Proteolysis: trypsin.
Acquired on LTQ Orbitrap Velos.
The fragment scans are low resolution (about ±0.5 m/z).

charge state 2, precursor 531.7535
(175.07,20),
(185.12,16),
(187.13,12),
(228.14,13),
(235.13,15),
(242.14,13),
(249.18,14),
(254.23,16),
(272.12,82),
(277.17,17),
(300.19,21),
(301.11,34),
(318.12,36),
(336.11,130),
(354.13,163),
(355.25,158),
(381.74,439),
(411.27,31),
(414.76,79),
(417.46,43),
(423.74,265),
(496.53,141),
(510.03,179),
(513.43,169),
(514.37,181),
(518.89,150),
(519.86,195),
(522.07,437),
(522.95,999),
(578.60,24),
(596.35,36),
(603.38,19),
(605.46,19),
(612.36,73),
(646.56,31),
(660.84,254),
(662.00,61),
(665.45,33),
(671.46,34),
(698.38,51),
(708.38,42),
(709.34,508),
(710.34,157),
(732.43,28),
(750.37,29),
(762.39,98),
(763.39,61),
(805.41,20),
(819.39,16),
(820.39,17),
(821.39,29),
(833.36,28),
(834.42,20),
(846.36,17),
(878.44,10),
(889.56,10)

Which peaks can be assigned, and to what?
y5 612.36 | y6 +P 709.34 | y7++ +H 423.74 | b3 +SEH 354.13 | b7 821.39 | b3-H2O 336.11 | parent-H2O++ 522.95 | y6 isotope 710.34

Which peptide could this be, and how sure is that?
#1 SEHPPLC(cam)GR(+10) (secure, 98%)

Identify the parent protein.
Splicing factor 3B subunit 3 (SF3B3, Q15393), residues 1150 to 1158.